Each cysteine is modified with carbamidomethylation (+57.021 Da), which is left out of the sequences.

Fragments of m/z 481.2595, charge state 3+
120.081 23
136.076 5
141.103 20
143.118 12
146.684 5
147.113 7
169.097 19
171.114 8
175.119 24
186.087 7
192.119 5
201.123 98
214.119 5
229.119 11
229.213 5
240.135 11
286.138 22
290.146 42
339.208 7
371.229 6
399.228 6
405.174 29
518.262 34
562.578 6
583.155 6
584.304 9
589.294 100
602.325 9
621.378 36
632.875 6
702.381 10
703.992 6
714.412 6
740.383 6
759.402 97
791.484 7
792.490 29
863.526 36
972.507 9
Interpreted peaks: 175.119 -> y1 +R | 290.146 -> y2 +D | 405.174 -> y3 +D | 518.262 -> y4 +L | 589.294 -> y5 +A | 702.381 -> y6 +I | 759.402 -> y7 +G | 972.507 -> y9 +NV | 229.119 -> b2 +DL | 286.138 -> b3 +G | 399.228 -> b4 +L | 584.304 -> b6 +AN | 740.383 -> b8 +VG | 201.123 -> a2 | 371.229 -> a4 | 143.118 -> internal LG-CO | 171.114 -> internal LG | 186.087 -> internal AN | 214.119 -> internal NV
Best hit: DLGLANVGIALDDR (confident)
Modified residues: none | Chemical formula: C61H104N18O22 | Precursor mass error: -0.4 ppm | Bonds covered: 12 of 13 | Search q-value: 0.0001 | Protein match: Dihydrolipoyl dehydrogenase (LOC113502406, A0A7E5WGD2) | Order not fixed by the main ion series: D1-L2

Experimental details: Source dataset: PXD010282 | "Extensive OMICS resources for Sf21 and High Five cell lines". The study's record names Spodoptera frugiperda and Trichoplusia ni. Sample details: strain: High Five; material: cells; extract: tryptic peptides, high pH reversed-phase prefractionated; method: MaxQuant Andromeda peak list, HCD FTMS. Proteolysis: trypsin. Processing: isotope clusters collapsed and converted to charge 1; other peaks left as measured.